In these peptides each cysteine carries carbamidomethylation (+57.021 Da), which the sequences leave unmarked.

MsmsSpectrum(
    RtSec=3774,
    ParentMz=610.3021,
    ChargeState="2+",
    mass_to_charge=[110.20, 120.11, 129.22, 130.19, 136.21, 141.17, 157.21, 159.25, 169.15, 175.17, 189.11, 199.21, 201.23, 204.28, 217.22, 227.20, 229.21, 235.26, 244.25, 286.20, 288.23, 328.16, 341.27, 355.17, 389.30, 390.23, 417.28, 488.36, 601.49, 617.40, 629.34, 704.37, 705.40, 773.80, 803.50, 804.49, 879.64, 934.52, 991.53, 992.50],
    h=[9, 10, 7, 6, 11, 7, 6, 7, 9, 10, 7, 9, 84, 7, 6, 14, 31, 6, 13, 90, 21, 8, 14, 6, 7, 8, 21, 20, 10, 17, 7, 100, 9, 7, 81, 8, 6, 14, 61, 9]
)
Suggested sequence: DLGMVSEAELR
P(correct): 0.99
Mods: none
Precursor neutral mass: 1218.590 Da
Order not shown by the fragments: D1-L2, A8-E9
Matched peaks: {"y1": 175.17, "y2": 288.23, "y4": 488.36, "y5": 617.40, "y6": 704.37, "y7": 803.50, "y8": 934.52, "y9": 991.53, "b2": 229.21, "b3": 286.20, "y1-H2O": 157.21, "a2": 201.23, "a4": 389.30, "b4 or y3": 417.28, "parent-H2O++": 601.49, "y6 iso1": 705.40, "y7 iso1": 804.49, "y9 iso1": 992.50}

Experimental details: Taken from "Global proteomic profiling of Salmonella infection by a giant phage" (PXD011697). The sample: organism: Salmonella enterica serovar Typhimurium; material: cells; medium: M9CA medium with glucose. Peptides were produced with trypsin as the protease. MS/MS acquired on Orbitrap Fusion Lumos. Fragment masses are of low resolution, good to about 0.5 m/z.